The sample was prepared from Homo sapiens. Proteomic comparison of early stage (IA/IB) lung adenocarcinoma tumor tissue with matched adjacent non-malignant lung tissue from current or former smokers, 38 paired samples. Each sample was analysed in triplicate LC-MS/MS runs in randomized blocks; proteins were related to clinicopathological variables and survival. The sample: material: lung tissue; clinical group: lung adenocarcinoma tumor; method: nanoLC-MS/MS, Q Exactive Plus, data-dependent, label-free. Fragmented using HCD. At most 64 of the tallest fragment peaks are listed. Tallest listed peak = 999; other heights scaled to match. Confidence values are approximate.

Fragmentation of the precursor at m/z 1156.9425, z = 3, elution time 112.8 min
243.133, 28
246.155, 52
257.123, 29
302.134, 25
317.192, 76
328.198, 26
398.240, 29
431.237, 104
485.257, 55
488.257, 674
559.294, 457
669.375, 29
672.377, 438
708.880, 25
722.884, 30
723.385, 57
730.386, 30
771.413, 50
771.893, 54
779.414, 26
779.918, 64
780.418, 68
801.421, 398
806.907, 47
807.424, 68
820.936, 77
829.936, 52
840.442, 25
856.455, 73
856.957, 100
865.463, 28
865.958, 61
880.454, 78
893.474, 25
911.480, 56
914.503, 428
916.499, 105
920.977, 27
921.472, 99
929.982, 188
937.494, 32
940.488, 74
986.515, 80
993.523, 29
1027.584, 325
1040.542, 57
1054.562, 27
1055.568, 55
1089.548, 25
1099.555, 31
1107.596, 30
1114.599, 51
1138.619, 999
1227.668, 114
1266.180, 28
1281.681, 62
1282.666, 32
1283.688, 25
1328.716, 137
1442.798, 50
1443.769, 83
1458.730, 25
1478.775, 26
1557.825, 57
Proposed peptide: YAERVGAGAPVYM(+15.99)AAVLEYLTAEILELAGNAAR
Estimated confidence: strong
Modified residues: oxidation on M13
Formula: C155H246N40O48S
Error: +8.6 ppm
Cleavages seen: 11 of 32
Observed mass: 3467.806 Da
Stretches of unproven order: Y1-L20, A22-E23, A32-R33
Fragment assignments: 243.133: int LE | 246.155: y2 | 257.123: int NAA | 302.134: int TAE | 317.192: y3 | 431.237: y4 | 485.257: int EILE | 488.257: y5 | 559.294: y6 | 672.377: y7 | 801.421: y8 | 914.503: y9 | 1027.584: y10 | 1138.619: y11-H2O | 1227.668: y12 | 1328.716: y13